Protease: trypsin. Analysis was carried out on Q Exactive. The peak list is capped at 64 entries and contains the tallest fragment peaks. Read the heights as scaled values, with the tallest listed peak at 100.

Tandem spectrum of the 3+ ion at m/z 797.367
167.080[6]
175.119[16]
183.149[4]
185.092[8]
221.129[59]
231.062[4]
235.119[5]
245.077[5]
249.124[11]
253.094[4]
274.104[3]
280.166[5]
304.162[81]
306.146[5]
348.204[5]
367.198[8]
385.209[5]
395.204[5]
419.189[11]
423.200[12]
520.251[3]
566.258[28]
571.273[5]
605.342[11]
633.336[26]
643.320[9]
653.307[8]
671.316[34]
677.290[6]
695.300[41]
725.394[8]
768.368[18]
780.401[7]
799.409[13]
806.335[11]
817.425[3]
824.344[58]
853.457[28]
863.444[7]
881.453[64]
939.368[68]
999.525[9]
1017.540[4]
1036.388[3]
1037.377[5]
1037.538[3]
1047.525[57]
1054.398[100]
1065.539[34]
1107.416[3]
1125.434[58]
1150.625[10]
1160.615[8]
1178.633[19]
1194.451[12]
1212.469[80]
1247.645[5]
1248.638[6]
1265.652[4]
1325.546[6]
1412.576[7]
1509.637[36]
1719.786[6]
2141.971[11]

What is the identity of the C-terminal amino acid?
Arginine (R).

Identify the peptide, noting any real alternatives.
TFGLDHPIPSLSADDEEFDER [99%]

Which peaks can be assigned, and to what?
[(175.119, "y1"), (304.162, "y2"), (419.189, "y3"), (566.258, "y4"), (695.300, "y5"), (824.344, "y6"), (939.368, "y7"), (1054.398, "y8"), (1125.434, "y9"), (1212.469, "y10"), (1325.546, "y11"), (1412.576, "y12"), (1509.637, "y13"), (1719.786, "y15"), (2141.971, "y19"), (249.124, "b2"), (306.146, "b3"), (671.316, "b6"), (768.368, "b7"), (881.453, "b8"), (1065.539, "b10"), (1178.633, "b11"), (1265.652, "b12"), (633.336, "b12^2+"), (677.290, "y5-18"), (806.335, "y6-18"), (1036.388, "y8-18"), (1037.377, "y8-17"), (1107.416, "y9-18"), (1194.451, "y10-18"), (653.307, "b6-18"), (863.444, "b8-18"), (1047.525, "b10-18"), (1160.615, "b11-18"), (1247.645, "b12-18"), (221.129, "a2"), (643.320, "a6"), (853.457, "a8"), (1037.538, "a10"), (1150.625, "a11"), (167.080, "internal PS-18"), (185.092, "internal PS"), (231.062, "internal DD"), (235.119, "internal HP"), (245.077, "internal DE"), (253.094, "internal DH"), (274.104, "internal SAD"), (348.204, "internal HPI"), (385.209, "internal PSLS"), (423.200, "internal GLDH"), (571.273, "internal PSLSAD"), (1248.638, "b12-18 isotope")]

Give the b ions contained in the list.
b2, b3, b6, b7, b8, b10, b11 and b12.

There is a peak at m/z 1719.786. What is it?
m/z 1719.786: y15, the last 15 residues (PIPSLSADDEEFDER), charge 1+.

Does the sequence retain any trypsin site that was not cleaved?
It has none.